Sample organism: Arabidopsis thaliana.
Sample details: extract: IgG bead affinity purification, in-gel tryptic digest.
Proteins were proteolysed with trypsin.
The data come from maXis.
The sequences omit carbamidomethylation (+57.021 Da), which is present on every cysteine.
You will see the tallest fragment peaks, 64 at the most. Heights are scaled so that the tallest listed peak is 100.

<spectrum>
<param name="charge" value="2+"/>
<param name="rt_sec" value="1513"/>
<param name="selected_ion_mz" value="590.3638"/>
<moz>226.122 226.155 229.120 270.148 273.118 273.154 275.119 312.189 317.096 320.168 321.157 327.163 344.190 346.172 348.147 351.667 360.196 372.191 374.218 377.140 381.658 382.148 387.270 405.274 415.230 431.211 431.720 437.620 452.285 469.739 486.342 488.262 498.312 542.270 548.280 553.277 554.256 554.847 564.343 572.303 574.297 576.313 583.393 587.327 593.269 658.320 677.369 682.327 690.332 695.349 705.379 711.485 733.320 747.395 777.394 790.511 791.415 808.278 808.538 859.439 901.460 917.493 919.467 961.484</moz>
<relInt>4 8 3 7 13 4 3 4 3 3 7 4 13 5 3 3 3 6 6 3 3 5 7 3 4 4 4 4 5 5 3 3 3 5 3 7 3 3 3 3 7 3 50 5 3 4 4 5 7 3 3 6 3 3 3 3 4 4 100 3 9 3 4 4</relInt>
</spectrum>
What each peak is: 808.54 [y7], 583.39 [y5], 344.19 [a5], 273.12 [b4], 226.16 [int(PK)], 387.27 [y3], 372.19 [b5], 711.49 [y6], 677.37 [b8-NH3], 486.34 [y4], 554.85 [y11++]
Shortlist:
1. ASGGVPKPVVLR: firm, 99%
Precursor error: -0.4 ppm
Bond coverage: 7 of 11
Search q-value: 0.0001
Neutral mass: 1178.713 Da
Stretches of unproven order: S2-G4, V10-R12